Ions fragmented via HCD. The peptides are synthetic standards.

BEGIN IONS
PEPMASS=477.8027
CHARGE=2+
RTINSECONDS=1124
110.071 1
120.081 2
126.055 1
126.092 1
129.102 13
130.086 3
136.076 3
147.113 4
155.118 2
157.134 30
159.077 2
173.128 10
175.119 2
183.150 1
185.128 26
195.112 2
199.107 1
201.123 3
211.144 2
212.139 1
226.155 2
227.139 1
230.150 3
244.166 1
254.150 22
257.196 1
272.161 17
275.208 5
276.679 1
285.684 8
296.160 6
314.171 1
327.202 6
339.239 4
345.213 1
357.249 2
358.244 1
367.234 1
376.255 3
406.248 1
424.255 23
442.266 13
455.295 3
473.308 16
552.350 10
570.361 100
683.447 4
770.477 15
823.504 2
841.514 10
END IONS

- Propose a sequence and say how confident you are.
  LASLPPTKK [0.99]

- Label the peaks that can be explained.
  - 129.102: y1-18
- 130.086: y1-17
- 147.113: y1
- 157.134: a2
- 159.077: internal-AS
- 173.128: internal-SL-28
- 183.150: internal-LP-28
- 185.128: b2
- 195.112: internal-PP
- 199.107: internal-PT
- 201.123: internal-SL
- 211.144: internal-LP
- 212.139: internal-TK-18
- 230.150: internal-TK
- 244.166: a3
- 254.150: b3-18
- 257.196: y2-18
- 272.161: b3
- 275.208: y2
- 276.679: y5-18^2+
- 285.684: y5^2+
- 296.160: internal-PPT
- 327.202: internal-PTK
- 358.244: y3-18
- 367.234: b4-18
- 376.255: y3
- 424.255: internal-PPTK
- 455.295: y4-18
- 473.308: y4
- 552.350: y5-18
- 570.361: y5
- 683.447: y6
- 770.477: y7
- 823.504: y8-18
- 841.514: y8